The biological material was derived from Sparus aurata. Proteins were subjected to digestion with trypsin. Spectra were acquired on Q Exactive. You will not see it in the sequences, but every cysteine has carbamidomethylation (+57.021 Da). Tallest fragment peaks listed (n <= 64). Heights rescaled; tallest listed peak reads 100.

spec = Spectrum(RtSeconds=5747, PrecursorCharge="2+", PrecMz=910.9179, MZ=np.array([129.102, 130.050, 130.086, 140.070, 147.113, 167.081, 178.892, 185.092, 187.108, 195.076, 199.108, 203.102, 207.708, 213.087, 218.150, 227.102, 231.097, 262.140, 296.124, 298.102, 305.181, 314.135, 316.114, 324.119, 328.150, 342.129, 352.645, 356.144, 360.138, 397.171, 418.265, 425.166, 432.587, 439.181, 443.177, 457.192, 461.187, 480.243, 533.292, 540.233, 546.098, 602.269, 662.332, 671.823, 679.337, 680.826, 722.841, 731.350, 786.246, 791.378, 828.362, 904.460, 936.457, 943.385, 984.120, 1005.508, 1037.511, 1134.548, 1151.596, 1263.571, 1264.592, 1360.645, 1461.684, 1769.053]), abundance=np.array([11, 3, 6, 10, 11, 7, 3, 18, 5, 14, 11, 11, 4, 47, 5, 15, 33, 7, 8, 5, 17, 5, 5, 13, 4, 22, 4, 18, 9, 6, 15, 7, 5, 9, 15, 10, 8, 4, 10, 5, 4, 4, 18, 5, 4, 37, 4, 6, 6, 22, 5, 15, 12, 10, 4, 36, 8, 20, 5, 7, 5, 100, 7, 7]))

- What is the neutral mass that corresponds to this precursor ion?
  The expression (m/z − 1.00728) × 2 evaluates to 1819.821 Da.

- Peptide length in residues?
  Residue count: 16.

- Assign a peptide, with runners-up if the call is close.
  ETETPEETLEEDISAK (very strong, 99%)

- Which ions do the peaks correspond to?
  1360.645 [y12] | 213.087 [b2-H2O] | 680.826 [y12^2] | 1005.508 [y9] | 231.097 [b2] | 342.129 [b3-H2O] | 791.378 [y7] | 1134.548 [y10] | 662.332 [y6] | 356.144 [int(PEE)] | 305.181 [y3] | 443.177 [b4-H2O] | 904.460 [y8] | 227.102 [int(PE)] | 418.265 [y4] | 199.108 [int(TP)] | 203.102 [a2] | 129.102 [y1-H2O] | 147.113 [y1] | 533.292 [y5] | 457.192 [int(ETPE)] | 360.138 [b3] | 461.187 [b4] | 1461.684 [y13] | 130.086 [y1-NH3] | 731.350 [y13^2] | 671.823 [y12-H2O^2] | 218.150 [y2] | 540.233 [b5-H2O] | 722.841 [y13-NH3^2] | 328.150 [int(ETP)]

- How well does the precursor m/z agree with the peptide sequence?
  Calculated m/z 910.9178 implies an error of +0.1 ppm.

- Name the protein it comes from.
  Protein disulfide-isomerase (LOC115582785, A0A671XCS0), residues 33 to 48.

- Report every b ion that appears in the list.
  b2, b3 and b4.

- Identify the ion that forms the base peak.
  m/z: 1360.645 | Ion: y12 | Description: the last 12 residues (PEETLEEDISAK), charge 1+